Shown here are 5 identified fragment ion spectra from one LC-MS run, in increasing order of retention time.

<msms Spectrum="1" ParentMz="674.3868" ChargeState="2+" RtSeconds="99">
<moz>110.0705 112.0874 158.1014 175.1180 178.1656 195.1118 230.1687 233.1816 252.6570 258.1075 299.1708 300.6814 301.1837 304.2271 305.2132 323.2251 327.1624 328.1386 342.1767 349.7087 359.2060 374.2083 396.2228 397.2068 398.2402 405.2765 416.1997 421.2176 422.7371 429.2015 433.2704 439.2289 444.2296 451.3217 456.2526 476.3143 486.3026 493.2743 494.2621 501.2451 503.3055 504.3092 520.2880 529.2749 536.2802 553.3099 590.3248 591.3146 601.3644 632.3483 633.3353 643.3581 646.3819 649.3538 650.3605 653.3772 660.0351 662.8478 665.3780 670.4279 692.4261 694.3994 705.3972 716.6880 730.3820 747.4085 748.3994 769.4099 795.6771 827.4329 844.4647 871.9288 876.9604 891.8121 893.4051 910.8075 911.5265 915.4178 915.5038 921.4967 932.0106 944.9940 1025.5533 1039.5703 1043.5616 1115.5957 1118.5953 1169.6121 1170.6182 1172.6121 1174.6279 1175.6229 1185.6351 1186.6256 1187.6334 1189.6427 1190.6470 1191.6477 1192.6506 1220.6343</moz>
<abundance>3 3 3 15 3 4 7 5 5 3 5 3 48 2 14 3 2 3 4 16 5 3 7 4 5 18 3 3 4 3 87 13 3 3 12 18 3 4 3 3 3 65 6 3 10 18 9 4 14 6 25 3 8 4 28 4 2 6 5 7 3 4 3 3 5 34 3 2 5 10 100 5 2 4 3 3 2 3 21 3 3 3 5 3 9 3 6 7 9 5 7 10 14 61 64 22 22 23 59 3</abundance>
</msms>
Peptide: (tmtpro)-QAPPPPPPSR (near certain)
Formula: C55[13C]7H99N15[15N]2O16
Taxon: Homo sapiens
Observed mass: 1346.759 Da
Identified fragments: immonium R-17 (112.0874); y1 (175.1180); internal PP (195.1118); tag ion (305.2132); y3-17 (342.1767); y3 (359.2060); y7^2+ (374.2083); a1 (405.2765); y8^2+ (422.7371); b1 (433.2704); y4-17 (439.2289); y4 (456.2526); a2 (476.3143); b2-18 (486.3026); b2 (504.3092); y5-17 (536.2802); y5 (553.3099); b3 (601.3644); y6-18 (632.3483); y6-17 (633.3353); y6 (650.3605); parent-18^2+ (665.3780); y7-17 (730.3820); y7 (747.4085); y8-17 (827.4329); y8 (844.4647); y9 (915.5038)

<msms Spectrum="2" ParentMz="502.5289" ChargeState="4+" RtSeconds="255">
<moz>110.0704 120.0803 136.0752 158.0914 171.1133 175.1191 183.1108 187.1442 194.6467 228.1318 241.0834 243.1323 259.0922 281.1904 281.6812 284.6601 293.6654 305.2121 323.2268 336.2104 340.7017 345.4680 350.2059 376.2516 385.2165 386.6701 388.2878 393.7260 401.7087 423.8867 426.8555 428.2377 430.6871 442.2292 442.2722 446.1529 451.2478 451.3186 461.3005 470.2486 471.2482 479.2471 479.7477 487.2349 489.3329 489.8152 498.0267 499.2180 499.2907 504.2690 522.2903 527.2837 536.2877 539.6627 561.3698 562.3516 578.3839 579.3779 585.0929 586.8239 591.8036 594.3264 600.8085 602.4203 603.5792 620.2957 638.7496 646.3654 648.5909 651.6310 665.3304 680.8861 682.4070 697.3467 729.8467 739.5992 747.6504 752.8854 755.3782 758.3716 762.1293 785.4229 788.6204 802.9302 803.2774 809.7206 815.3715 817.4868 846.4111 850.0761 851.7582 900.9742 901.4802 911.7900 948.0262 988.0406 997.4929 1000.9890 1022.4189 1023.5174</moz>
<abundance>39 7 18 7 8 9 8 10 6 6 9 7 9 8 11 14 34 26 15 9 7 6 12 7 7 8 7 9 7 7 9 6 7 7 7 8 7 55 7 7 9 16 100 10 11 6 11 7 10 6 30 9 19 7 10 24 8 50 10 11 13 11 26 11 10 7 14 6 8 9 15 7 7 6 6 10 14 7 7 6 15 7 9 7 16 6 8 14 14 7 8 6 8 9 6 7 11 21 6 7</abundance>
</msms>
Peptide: (tmtpro)-GHSLSDGLEEVQK(tmtpro) (near certain)
Formula: C74[13C]14H145N19[15N]4O29
Taxon: Homo sapiens
Observed mass: 2006.086 Da
Identified fragments: immonium H (110.0704); y2-17^2+ (281.6812); b3-18^2+ (284.6601); b3^2+ (293.6654); tag ion (305.2121); b4^2+ (350.2059); b5^2+ (393.7260); b6-18^2+ (442.2292); y1 (451.3186); b7^2+ (479.7477); parent-18^4+ (498.0267); b2 (499.2907); b8-18^2+ (527.2837); b8^2+ (536.2877); y2-17 (562.3516); y2 (579.3779); b9-18^2+ (591.8036); b9^2+ (600.8085); b10^2+ (665.3304)

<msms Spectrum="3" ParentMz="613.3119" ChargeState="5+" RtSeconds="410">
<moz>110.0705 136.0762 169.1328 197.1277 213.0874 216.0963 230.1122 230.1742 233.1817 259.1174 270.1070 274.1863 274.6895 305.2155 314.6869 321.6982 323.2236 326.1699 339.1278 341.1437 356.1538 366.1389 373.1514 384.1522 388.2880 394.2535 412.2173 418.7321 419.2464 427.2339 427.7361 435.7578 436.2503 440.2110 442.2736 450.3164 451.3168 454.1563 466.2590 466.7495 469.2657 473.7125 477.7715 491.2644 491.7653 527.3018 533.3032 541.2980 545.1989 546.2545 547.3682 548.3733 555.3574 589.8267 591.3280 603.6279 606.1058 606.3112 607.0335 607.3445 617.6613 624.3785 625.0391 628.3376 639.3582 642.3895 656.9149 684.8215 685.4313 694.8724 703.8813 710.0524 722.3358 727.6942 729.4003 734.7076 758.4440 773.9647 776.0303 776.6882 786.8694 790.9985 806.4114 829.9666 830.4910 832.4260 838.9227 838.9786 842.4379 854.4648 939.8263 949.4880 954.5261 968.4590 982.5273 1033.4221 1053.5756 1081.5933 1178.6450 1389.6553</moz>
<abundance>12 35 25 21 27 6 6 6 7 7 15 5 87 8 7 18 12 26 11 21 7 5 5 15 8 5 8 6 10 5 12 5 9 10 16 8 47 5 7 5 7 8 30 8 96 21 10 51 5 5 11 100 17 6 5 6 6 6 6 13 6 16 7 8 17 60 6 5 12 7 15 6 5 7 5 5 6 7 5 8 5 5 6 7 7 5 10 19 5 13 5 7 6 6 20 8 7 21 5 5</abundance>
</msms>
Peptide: (tmtpro)-HISPDQVPVEYGGTMTDPDGNPK(tmtpro) (near certain)
Formula: C121[13C]14H210N30[15N]4O44S
Taxon: Homo sapiens
Observed mass: 3061.523 Da
Identified fragments: immonium H (110.0705); immonium Y (136.0762); internal VP-28 (169.1328); internal VP (197.1277); internal PD (213.0874); internal GGT (216.0963); internal PDG (270.1070); y2^2+ (274.6895); tag ion (305.2155); b3^2+ (321.6982); internal PVE (326.1699); internal PDQ (341.1437); internal PDGN (384.1522); b5-18^2+ (418.7321); b5^2+ (427.7361); internal PDQV (440.2110); b1 (442.2736); y1 (451.3168); y6^2+ (466.2590); b6^2+ (491.7653); b7^2+ (541.2980); internal PVEYG (546.2545); y2 (548.3733); b2 (555.3574); b8^2+ (589.8267); b3-18 (624.3785); b9^2+ (639.3582); b3 (642.3895); b10-18^2+ (694.8724); b10^2+ (703.8813); b13^2+ (842.4379); b5 (854.4648); b15-18^2+ (949.4880); a6 (954.5261); b6 (982.5273); b7 (1081.5933); b8 (1178.6450)

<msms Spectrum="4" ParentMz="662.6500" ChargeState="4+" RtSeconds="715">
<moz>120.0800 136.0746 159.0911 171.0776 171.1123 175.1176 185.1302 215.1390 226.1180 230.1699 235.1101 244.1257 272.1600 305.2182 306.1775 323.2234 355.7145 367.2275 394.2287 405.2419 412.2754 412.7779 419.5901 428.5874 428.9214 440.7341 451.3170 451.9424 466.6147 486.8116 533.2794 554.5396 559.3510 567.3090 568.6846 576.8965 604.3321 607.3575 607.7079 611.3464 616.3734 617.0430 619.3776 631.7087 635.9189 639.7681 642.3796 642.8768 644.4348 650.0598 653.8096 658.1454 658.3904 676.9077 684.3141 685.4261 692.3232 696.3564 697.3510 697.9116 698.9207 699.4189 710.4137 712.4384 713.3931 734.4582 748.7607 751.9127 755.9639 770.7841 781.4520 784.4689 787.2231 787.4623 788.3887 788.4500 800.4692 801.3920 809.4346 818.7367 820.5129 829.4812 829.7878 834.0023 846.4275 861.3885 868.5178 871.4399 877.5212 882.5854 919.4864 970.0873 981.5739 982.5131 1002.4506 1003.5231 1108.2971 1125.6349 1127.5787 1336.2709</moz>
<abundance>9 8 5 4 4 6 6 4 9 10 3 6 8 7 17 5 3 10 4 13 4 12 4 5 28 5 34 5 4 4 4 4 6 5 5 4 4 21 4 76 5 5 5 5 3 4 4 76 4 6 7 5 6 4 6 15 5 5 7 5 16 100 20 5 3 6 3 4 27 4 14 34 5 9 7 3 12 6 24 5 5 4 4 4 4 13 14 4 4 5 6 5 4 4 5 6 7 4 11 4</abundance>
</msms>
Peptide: (tmtpro)-SK(tmtpro)FGANAILGVSLAVC(cam)K(tmtpro) (near certain)
Formula: C101[13C]21H206N24[15N]6O31S
Observed mass: 2646.571 Da
Identified fragments: immonium F (120.0800); internal LG (171.1123); internal GVS-18 (226.1180); internal GVS (244.1257); internal SLA (272.1600); y2^2+ (306.1775); y3^2+ (355.7145); b2^2+ (412.7779); y1 (451.3170); b6^2+ (607.3575); y2 (611.3464); b7^2+ (642.8768); parent-18^4+ (658.1454); parent-17^4+ (658.3904); b8^2+ (699.4189); y3 (710.4137); b9^2+ (755.9639); y4 (781.4520); b10^2+ (784.4689); b11^2+ (834.0023); b12-18^2+ (868.5178); b12^2+ (877.5212); y6 (981.5739)

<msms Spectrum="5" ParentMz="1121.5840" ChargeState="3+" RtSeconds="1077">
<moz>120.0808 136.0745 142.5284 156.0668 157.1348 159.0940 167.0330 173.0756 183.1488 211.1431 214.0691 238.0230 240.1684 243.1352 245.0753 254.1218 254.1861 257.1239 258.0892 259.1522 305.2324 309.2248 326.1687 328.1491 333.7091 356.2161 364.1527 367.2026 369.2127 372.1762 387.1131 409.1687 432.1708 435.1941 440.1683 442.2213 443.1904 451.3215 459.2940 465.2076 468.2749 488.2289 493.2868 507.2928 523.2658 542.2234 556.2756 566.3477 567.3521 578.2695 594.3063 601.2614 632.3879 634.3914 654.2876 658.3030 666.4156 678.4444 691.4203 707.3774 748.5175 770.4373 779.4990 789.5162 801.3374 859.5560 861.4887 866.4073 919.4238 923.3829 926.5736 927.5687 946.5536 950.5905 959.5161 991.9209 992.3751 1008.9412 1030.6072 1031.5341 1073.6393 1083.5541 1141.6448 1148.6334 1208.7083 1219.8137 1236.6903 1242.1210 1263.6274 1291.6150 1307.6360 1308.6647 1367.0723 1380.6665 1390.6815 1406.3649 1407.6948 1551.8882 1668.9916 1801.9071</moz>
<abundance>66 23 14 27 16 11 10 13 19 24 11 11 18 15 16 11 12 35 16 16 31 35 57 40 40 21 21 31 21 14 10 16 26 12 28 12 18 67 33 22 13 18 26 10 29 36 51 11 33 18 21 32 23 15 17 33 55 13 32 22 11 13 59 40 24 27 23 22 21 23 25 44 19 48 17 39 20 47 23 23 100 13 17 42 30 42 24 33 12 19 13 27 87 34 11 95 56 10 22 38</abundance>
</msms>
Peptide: (tmtpro)-YVVLFFYPLDFTFVC(cam)PTEIIAFSNR (near certain)
Formula: C158[13C]7H237N31[15N]2O40S
Taxon: Homo sapiens
Observed mass: 3361.730 Da
Identified fragments: immonium F (120.0808); immonium Y (136.0745); b1 (468.2749); y4 (523.2658); b2 (567.3521); y5 (594.3063); b3 (666.4156); y6 (707.3774); b4 (779.4990); b5 (926.5736); b6 (1073.6393); a7 (1208.7083); b7 (1236.6903); y11 (1307.6360); y15 (1801.9071)

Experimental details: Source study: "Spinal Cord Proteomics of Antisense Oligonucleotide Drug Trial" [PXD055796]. The sample was obtained from Homo sapiens. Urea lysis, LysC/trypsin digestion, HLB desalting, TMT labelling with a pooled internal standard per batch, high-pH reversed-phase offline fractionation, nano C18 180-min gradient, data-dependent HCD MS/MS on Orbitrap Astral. Experimental condition: run type: fraction series; material: spinal cord tissue; extract: high-pH reversed-phase peptide fraction; fraction: 62. Digestion of the proteins employed trypsin. MS2 spectra: HCD, acquired on Orbitrap Astral.